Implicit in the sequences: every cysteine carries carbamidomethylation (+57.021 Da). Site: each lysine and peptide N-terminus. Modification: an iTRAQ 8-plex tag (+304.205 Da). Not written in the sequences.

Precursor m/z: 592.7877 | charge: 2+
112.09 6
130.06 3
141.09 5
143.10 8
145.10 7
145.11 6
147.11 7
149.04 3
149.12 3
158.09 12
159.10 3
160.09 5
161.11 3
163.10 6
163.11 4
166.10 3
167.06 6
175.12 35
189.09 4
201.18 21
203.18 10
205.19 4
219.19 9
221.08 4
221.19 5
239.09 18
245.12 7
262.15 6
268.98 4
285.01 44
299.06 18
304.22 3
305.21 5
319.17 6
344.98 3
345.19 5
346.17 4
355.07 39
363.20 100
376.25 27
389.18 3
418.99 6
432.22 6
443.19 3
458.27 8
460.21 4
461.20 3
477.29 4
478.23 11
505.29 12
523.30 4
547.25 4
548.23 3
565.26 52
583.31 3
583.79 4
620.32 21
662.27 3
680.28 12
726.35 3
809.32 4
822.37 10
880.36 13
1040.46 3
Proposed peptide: AEN[Deamidated]SN[Deamidated]TSR
ID confidence: 99%
Modifications: deamidation on N3 and deamidation on N5
Molecular formula: C39[13C]7H77N14[15N]O21
Monoisotopic mass: 1183.5624 Da
Precursor error: -1.3 ppm
Matched intensity: 52%
Protein's organism: Microcystis aeruginosa
Neutral mass: 1183.561 Da
Residues whose order the peaks leave open: none
Peaks accounted for: y3 363.20, y5 565.26, y1 175.12, b1 376.25, b3 620.32, b2 505.29, y1-NH3 158.09, y6 680.28, y4 478.23, b5 822.37, y2-NH3 245.12, y2 262.15, Imm-R-NH3 112.09, y3-H2O 345.19, y5-H2O 547.25, y7 809.32, int TS 189.09, y3-NH3 346.17, a2 477.29, y4-H2O 460.21, y4-NH3 461.20, y6-H2O 662.27, y5-NH3 548.23

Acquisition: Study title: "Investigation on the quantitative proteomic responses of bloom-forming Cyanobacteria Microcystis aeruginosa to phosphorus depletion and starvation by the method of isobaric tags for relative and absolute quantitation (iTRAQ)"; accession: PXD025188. In terms of species, the sample is from Microcystis aeruginosa. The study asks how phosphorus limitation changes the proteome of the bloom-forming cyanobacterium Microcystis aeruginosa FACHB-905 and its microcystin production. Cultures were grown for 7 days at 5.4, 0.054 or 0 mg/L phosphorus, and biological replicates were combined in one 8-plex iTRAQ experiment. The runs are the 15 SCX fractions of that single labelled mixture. Digestion of the proteins employed trypsin. MS2 spectra: HCD, acquired on Q Exactive HF.